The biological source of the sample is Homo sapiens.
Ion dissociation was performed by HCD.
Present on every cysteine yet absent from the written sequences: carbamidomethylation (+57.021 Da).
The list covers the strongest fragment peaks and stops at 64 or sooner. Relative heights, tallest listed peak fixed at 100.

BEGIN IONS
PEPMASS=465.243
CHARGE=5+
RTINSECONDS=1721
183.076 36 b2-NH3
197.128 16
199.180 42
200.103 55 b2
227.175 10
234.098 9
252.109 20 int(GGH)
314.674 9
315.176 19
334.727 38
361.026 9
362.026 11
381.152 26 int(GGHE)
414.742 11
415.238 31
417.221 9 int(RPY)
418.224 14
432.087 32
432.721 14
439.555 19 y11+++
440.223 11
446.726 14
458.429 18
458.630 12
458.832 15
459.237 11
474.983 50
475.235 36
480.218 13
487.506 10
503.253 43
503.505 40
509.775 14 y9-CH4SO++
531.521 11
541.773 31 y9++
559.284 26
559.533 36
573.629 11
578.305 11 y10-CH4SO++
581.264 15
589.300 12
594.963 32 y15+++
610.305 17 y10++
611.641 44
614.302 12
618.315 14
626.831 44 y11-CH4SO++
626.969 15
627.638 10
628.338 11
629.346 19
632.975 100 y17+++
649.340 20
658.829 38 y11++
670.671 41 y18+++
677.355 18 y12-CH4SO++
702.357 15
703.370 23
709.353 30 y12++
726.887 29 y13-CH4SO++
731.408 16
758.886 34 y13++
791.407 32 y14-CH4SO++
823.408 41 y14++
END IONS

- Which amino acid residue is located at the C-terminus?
  R, that is, arginine.

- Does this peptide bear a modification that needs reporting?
  Reportable modification: yes; oxidation on M17.

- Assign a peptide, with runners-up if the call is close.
  #1 AQIIGGHEVTPHSRPYM[+15.9949]ASVR (0.99)

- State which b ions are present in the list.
  b2.